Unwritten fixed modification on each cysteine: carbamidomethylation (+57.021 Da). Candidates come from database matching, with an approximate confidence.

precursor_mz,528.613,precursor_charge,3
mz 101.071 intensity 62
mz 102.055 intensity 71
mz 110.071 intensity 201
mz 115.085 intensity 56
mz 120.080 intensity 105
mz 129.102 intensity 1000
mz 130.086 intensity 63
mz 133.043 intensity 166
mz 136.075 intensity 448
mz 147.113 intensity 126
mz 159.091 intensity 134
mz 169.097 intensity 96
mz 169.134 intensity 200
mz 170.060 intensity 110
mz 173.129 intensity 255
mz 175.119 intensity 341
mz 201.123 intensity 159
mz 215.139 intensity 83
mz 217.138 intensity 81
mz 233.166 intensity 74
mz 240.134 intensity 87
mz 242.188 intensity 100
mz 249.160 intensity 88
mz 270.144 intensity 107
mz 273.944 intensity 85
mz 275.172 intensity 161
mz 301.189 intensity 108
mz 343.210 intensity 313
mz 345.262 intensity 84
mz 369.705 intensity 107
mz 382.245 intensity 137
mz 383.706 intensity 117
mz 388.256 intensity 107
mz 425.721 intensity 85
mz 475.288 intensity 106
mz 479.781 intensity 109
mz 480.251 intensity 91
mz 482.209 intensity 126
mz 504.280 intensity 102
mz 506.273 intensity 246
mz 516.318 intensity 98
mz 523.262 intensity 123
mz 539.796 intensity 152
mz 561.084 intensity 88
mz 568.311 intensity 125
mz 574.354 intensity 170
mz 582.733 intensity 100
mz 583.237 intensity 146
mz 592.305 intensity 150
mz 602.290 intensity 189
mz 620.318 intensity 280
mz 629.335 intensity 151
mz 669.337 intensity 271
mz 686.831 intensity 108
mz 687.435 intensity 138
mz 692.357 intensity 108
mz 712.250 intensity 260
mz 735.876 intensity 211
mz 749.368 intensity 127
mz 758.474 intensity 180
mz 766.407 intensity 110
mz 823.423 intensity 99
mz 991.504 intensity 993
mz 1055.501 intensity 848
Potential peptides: {"LSSLKPAAM(ox)YYPAR": "99%"}
Modifications: oxidation on M9
Elemental formula: C72H114N18O20S
Monoisotopic mass: 1582.8177 Da
Matched intensity: 39%
Bond coverage: 8 of 13
Protein: C3H1-type domain-containing protein (TGME49_212220, A0A125YVV8)
Organism: Toxoplasma gondii
Order taken from the database: S3-L4, P6-M9, P12-A13
Interpreted peaks: 175.119 y1; 343.210 y3; 506.273 y4; 669.337 y5; 1055.501 y9; 592.305 y10 2+; 692.357 y12 2+; 735.876 y13 2+; 201.123 b2; 991.504 y9-CH4SO; 270.144 b3-H2O; 173.129 a2; 240.134 internal-PAA; 136.075 Imm-Y

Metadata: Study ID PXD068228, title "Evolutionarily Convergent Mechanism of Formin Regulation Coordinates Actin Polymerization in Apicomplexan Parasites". organism=Toxoplasma gondii ME49. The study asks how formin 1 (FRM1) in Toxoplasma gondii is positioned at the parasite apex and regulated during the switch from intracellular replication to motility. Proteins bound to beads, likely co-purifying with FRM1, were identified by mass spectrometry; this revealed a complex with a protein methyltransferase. Experimental condition: strain: ME49; extract: in-gel tryptic digest. Enzyme: trypsin. Instrument | Orbitrap Eclipse.